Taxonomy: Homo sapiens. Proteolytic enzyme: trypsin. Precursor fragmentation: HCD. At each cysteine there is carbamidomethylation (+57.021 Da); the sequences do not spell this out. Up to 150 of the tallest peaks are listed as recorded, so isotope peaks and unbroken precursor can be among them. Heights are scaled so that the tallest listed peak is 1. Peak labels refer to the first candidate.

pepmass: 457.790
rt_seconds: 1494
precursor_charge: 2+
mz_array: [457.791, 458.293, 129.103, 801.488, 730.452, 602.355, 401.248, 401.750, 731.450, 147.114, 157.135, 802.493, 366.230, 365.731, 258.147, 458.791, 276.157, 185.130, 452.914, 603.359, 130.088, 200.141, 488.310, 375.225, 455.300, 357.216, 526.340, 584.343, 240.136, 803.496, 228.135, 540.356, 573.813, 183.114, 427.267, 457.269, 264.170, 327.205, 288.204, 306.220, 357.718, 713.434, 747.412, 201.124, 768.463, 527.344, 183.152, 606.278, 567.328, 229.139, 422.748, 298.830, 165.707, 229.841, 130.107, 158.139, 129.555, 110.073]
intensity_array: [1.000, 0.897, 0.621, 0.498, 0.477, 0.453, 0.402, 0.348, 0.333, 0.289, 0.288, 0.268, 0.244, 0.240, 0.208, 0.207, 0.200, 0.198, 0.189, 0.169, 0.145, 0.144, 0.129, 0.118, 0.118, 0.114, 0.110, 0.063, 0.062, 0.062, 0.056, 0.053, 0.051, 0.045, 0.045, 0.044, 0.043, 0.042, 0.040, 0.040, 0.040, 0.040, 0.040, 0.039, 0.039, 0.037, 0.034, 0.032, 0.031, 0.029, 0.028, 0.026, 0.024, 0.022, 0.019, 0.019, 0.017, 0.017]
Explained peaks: 129.103 (y1-H2O); 130.088 (y1-NH3); 130.107 (y1-H2O+i); 147.114 (y1); 157.135 (a2); 158.139 (a2+i); 185.130 (b2); 200.141 (internal AK); 228.135 (internal NL); 258.147 (y2-H2O); 276.157 (y2); 327.205 (internal NLV); 357.216 (y3-H2O); 365.731 (y6^2); 375.225 (y3); 401.248 (y7^2); 401.750 (y7^2+i); 427.267 (b4); 455.300 (internal KNLV); 457.791 (prec^2); 458.293 (prec^2+i); 458.791 (prec^2+2i); 488.310 (y4); 540.356 (b5); 584.343 (y5-H2O); 602.355 (y5); 603.359 (y5+i); 730.452 (y6); 731.450 (y6+i); 768.463 (b7); 801.488 (y7); 802.493 (y7+i); 803.496 (y7+2i)
Best hit: LAKNLVEK [70%]; IAKNLVEK [30%]